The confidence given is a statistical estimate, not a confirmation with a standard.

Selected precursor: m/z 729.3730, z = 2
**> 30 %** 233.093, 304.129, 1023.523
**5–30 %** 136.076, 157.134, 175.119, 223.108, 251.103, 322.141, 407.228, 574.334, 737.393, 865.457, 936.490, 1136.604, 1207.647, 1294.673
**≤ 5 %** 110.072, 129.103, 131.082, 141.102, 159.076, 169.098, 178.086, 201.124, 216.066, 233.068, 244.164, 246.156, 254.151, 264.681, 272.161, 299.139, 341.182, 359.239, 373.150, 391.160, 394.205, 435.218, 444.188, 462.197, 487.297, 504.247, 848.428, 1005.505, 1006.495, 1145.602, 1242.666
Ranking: {"YSAISAQYSQLAR": "99%"}
Modifications: none; Elemental formula: C64H100N18O21; Theoretical neutral mass: 1456.7310 Da; Mass error: +0.3 ppm; Backbone bonds with an ion: 12 of 12; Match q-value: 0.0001; From protein: SGNH hydrolase-type esterase domain-containing protein (BJF96_g4579, A0A2J8FG89); Precursor neutral mass: 1456.731 Da; Order taken from the database: none
Fragment matches:
int. SA-CO	131.082
imm. Y	136.076
int. SA	159.076
y1	175.119
int. IS	201.124
a2	223.108
b2-H2O	233.093
y2	246.156
b2	251.103
int. SAI-H2O	254.151
int. SAI	272.161
b3-H2O	304.129
b3	322.141
y3	359.239
a4	407.228
b4	435.218
y4	487.297
b5-H2O	504.247
y5	574.334
y6	737.393
y7-NH3	848.428
y7	865.457
y8	936.490
y9-H2O	1005.505
y9-NH3	1006.495
y9	1023.523
y10	1136.604
y11	1207.647
y12	1294.673

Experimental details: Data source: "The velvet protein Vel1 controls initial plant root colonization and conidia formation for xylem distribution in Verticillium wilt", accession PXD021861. Sample source (organism): Verticillium dahliae JR2. Conditions of this sample: strain: JR2; material: mycelium; medium: potato dextrose medium; time: 72 h growth; extract: GFP-Trap affinity pull-down. Digestion was done with trypsin. Data were collected on Q Exactive HF. Multiply charged fragments may be listed at their singly charged m/z, since the data were charge-deconvoluted.